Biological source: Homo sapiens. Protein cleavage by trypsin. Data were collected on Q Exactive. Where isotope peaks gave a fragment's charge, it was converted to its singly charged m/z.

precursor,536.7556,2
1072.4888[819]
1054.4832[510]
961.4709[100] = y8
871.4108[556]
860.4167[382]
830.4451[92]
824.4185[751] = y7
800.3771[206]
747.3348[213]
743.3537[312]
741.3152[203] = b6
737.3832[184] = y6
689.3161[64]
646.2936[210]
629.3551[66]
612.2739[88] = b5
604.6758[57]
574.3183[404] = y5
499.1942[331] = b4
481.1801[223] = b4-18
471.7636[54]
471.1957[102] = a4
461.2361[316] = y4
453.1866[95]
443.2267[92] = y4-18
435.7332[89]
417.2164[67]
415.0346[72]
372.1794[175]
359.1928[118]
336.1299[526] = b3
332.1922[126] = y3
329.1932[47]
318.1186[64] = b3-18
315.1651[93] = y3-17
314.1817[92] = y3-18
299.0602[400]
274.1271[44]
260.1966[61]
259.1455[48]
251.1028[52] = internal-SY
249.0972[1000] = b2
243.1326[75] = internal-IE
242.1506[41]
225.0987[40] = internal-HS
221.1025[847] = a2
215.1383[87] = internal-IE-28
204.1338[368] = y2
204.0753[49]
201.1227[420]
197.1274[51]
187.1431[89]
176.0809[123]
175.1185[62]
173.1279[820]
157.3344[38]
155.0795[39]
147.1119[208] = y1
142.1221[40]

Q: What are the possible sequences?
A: [-17.0265]-QHSYIEQGK
Match confidence: 0.99

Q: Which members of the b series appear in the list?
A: b2, b3, b4, b5 and b6.

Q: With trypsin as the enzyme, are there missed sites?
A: There are none.

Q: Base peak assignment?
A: Peak at m/z 249.0972, assigned b2: the first 2 residues (QH), charge 1+.

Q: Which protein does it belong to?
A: Transcriptional repressor CTCF (CTCF, P49711), residues 459 to 467.